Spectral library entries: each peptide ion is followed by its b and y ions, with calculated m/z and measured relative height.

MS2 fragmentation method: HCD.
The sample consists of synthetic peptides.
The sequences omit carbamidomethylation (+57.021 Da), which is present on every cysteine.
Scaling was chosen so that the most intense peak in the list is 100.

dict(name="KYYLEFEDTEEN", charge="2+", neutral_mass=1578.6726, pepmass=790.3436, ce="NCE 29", Mz=[133.061, 262.103, 292.166, 391.146, 455.229, 492.194, 544.750, 568.313, 595.274, 607.221, 697.356, 736.263, 844.424, 883.332, 973.467, 1088.494, 1189.541, 1318.584, 1447.626], ab=[100, 30, 8, 7, 19, 4, 2, 31, 8, 4, 48, 2, 29, 6, 25, 30, 21, 34, 13], assignment=["y1", "y2", "b2", "y3", "b3", "y4", "b8^2+", "b4", "b9^2+", "y5", "b5", "y6", "b6", "y7", "b7", "b8", "b9", "b10", "b11"])

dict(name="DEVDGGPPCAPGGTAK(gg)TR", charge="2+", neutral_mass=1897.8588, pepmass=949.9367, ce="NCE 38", Mz=[175.119, 245.077, 276.167, 518.305, 589.342, 615.306, 663.833, 690.389, 747.411, 804.432, 901.485, 972.522, 1132.553, 1229.606, 1326.658, 1383.680, 1440.701, 1555.728], ab=[5, 17, 4, 3, 5, 5, 36, 4, 4, 6, 100, 27, 14, 38, 16, 3, 8, 4], assignment=["y1", "b2", "y2", "y3", "y4", "y11^2+", "y12^2+", "y5", "y6", "y7", "y8", "y9", "y10", "y11", "y12", "y13", "y14", "y15"])

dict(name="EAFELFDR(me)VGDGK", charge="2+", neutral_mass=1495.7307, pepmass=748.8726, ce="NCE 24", Mz=[201.087, 204.134, 376.183, 475.251, 575.299, 645.368, 648.833, 684.351, 737.350, 760.395, 852.377, 907.463, 1020.547, 1121.563, 1149.590, 1293.611], ab=[12, 83, 12, 10, 8, 35, 53, 17, 10, 15, 9, 47, 39, 15, 13, 100], assignment=["b2", "y2", "y4", "y5", "y10^2+", "y6", "y11^2+", "y12^2+", "b6", "y7", "b7", "y8", "y9", "b9", "y10", "b11"])

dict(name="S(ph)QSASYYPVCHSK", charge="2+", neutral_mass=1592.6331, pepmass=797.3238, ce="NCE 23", Mz=[147.113, 234.145, 296.064, 371.204, 383.096, 454.133, 531.234, 541.165, 570.761, 649.795, 713.825, 727.356, 867.292, 890.419, 1053.482, 1140.514, 1211.551, 1298.583, 1360.503], ab=[3, 8, 16, 8, 11, 8, 16, 6, 3, 26, 11, 100, 7, 53, 28, 53, 21, 13, 4], assignment=["y1", "y2", "b2", "y3", "b3", "b4", "y4", "b5", "y9^2+", "y11^2+", "y12^2+", "y6", "b7", "y7", "y8", "y9", "y10", "y11", "b11"])

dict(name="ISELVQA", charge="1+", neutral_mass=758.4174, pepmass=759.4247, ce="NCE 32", Mz=[201.123, 218.114, 317.182, 330.166, 443.250, 542.318], ab=[12, 18, 8, 100, 37, 9], assignment=["b2", "y2", "y3", "b3", "b4", "b5"])

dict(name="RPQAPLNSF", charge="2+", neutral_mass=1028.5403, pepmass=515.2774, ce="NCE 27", Mz=[166.086, 227.132, 253.118, 254.161, 275.658, 332.200, 367.161, 382.220, 389.222, 432.738, 453.257, 550.310, 577.298, 648.335, 663.394, 777.437, 864.469], ab=[47, 1, 62, 11, 20, 3, 7, 13, 17, 44, 61, 4, 12, 3, 82, 100, 40], assignment=["y1", "b4^2+", "y2", "b2", "b5^2+", "b6^2+", "y3", "b3", "b7^2+", "b8^2+", "b4", "b5", "y5", "y6", "b6", "b7", "b8"])

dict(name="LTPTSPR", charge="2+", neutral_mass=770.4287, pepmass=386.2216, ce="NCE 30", Mz=[175.119, 215.139, 272.172, 279.156, 329.680, 359.204, 460.251, 557.304, 658.352], ab=[5, 16, 5, 81, 1, 22, 50, 100, 3], assignment=["y1", "b2", "y2", "y5^2+", "y6^2+", "y3", "y4", "y5", "y6"])

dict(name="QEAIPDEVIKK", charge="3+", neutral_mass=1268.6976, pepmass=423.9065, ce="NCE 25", Mz=[147.113, 244.184, 258.108, 275.208, 308.705, 329.146, 388.292, 414.745, 442.230, 471.287, 487.360, 506.806, 562.303, 616.403, 731.430, 783.352, 828.483], ab=[4, 3, 2, 3, 3, 3, 8, 100, 5, 4, 7, 4, 3, 7, 8, 1, 14], assignment=["y1", "y4^2+", "b2", "y2", "y5^2+", "b3", "y3", "y7^2+", "b4", "y8^2+", "y4", "y9^2+", "b10^2+", "y5", "y6", "b7", "y7"])

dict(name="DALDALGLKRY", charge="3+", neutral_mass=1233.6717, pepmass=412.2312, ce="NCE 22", Mz=[187.071, 300.155, 318.695, 375.237, 410.756, 468.269, 524.811, 560.330, 636.383, 749.467], ab=[14, 4, 2, 2, 10, 51, 100, 5, 5, 1], assignment=["b2", "b3", "y5^2+", "y6^2+", "y7^2+", "y8^2+", "y9^2+", "y10^2+", "y5", "y6"])